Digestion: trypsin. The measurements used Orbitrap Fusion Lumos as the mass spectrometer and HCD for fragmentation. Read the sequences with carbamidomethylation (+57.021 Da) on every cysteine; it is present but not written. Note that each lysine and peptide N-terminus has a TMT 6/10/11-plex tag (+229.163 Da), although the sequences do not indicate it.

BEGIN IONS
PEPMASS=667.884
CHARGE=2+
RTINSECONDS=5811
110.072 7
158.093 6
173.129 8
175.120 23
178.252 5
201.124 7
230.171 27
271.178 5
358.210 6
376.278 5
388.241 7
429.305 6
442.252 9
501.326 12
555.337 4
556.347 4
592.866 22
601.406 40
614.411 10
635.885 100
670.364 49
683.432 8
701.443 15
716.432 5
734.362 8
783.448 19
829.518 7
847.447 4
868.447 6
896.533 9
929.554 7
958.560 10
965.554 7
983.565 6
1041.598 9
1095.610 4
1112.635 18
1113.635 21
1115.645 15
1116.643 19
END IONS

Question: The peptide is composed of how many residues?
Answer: Its length is 9 residues.

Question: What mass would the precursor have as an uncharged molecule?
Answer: 1333.753 Da, found by subtracting 1.00728 from the m/z and multiplying the difference by 2.

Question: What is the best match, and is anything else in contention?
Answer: M[Oxidation]EIDILSLR
Probability correct: 99%
Lower-ranked matches: n/a

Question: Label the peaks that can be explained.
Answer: 175.120 = y1 +R, 601.406 = y5, 716.432 = y6 +D, 829.518 = y7 +I, 958.560 = y8 +E, 734.362 = b4, 847.447 = b5 +I, 158.093 = y1-NH3, 271.178 = y2-NH3, 358.210 = y3-NH3, 442.252 = b2-CH4SO, 555.337 = b3-CH4SO, 670.364 = b4-CH4SO, 783.448 = b5-CH4SO, 896.533 = b6-CH4SO, 983.565 = b7-CH4SO, 635.885 = precursor-CH4SO^2+, 230.171 = tag ion

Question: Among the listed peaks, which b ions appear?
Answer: b4 and b5.

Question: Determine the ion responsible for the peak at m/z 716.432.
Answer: What appears at m/z 716.432 is y6, namely the last 6 residues (DILSLR), charge 1+.

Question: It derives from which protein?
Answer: Uncharacterized protein (Dhaf_2216, B8FSN8), residues 42 to 50.